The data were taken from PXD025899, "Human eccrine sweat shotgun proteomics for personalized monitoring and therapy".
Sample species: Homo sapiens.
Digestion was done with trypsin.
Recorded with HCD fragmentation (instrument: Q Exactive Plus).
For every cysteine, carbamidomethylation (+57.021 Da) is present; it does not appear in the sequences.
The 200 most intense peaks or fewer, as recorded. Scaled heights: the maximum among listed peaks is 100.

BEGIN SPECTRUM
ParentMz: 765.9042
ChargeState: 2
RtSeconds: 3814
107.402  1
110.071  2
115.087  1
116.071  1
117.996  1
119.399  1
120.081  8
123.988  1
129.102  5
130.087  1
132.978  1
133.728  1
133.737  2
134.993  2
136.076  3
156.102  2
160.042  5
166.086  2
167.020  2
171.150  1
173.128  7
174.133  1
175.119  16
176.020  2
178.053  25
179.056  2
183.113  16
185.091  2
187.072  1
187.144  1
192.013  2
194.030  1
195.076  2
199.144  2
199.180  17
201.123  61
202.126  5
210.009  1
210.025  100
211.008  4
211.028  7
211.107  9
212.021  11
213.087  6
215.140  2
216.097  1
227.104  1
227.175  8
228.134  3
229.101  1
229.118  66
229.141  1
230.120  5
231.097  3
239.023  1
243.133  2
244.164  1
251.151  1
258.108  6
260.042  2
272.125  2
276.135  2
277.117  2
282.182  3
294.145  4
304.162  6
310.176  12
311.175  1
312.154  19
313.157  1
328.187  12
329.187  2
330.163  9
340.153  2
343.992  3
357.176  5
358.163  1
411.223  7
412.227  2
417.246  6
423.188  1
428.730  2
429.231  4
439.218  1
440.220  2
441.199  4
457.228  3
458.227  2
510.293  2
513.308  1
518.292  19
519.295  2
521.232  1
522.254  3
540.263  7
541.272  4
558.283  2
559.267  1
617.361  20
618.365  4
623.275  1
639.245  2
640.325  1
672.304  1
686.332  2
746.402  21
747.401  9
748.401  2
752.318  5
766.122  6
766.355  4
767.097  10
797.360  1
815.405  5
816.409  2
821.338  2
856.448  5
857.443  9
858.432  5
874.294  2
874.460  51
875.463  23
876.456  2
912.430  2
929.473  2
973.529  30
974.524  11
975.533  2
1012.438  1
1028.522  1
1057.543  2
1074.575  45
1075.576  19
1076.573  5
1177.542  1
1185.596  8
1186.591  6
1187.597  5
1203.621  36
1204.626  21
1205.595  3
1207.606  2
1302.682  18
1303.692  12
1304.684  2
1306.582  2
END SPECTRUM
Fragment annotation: [(171.150, "int. VV-CO"), (175.119, "y1"), (187.144, "int. TL-CO"), (199.144, "int. VV"), (201.123, "a2"), (202.126, "a2 iso1"), (211.107, "b2-H2O"), (213.087, "int. ET-H2O"), (215.140, "int. TL"), (228.134, "int. VQ"), (229.118, "b2"), (230.120, "b2 iso1"), (231.097, "int. ET"), (243.133, "int. LE"), (258.108, "int. QE"), (304.162, "y2"), (310.176, "b3-H2O"), (312.154, "int. VET-H2O"), (313.157, "int. VET-H2O iso1"), (328.187, "b3"), (329.187, "b3 iso1"), (330.163, "int. VET"), (357.176, "int. VQE"), (417.246, "y3"), (428.730, "y7-H2O^2+"), (429.231, "a4"), (439.218, "b4-H2O"), (457.228, "b4"), (458.227, "int. ETVQ"), (518.292, "y4"), (519.295, "y4 iso1"), (540.263, "b5-H2O"), (617.361, "y5"), (618.365, "y5 iso1"), (746.402, "y6"), (747.401, "y6 iso1"), (748.401, "y6 iso2"), (856.448, "y7-H2O"), (857.443, "y7-NH3"), (874.460, "y7"), (875.463, "y7 iso1"), (973.529, "y8"), (974.524, "y8 iso1"), (975.533, "y8 iso2"), (1057.543, "y9-NH3"), (1074.575, "y9"), (1075.576, "y9 iso1"), (1076.573, "y9 iso2"), (1203.621, "y10"), (1204.626, "y10 iso1"), (1302.682, "y11"), (1303.692, "y11 iso1"), (1304.684, "y11 iso2")]
Best hit: EVVETVQEVTLER [firm]
Explained intensity: 62%
Cleavages seen: 11 of 12
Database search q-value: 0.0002
Taxon: Homo sapiens
Cleavage: one end was not made by the enzyme